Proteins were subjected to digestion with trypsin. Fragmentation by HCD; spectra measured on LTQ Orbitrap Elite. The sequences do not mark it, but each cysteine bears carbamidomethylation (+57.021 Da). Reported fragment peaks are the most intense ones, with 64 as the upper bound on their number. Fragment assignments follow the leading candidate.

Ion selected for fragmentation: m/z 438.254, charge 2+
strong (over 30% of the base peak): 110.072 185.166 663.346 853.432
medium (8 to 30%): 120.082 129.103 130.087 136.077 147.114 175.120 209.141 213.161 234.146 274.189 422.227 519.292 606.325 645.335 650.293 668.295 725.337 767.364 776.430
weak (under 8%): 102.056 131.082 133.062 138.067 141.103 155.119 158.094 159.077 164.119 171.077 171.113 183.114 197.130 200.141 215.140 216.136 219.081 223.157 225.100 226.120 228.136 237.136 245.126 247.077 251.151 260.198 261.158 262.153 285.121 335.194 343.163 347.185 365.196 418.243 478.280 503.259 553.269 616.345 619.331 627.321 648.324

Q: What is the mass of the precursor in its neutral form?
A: (m/z − 1.00728) × 2 = 874.493 Da.

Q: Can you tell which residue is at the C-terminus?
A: Arginine (R).

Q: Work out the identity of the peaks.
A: 175.120 y1, 262.153 y2, 418.243 y4, 519.292 y5, 606.325 y6, 663.346 y7, 776.430 y8, 213.161 b2, 158.094 y1-NH3, 245.126 y2-NH3, 645.335 y7-H2O, 185.166 a2, 131.082 internal TG-CO, 159.077 internal TG, 171.113 internal LG

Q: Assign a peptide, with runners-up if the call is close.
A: VLGSTGVSR 0.99

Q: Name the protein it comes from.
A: NADH-ubiquinone oxidoreductase chain 5 (NAD5, Q9B8C9), residues 525 to 533.

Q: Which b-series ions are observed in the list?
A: b2.

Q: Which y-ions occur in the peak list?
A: y1, y2, y4, y5, y6, y7 and y8.

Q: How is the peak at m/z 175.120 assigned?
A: The ion observed at m/z 175.120 is y1. It represents the last residue (R), charge 1+.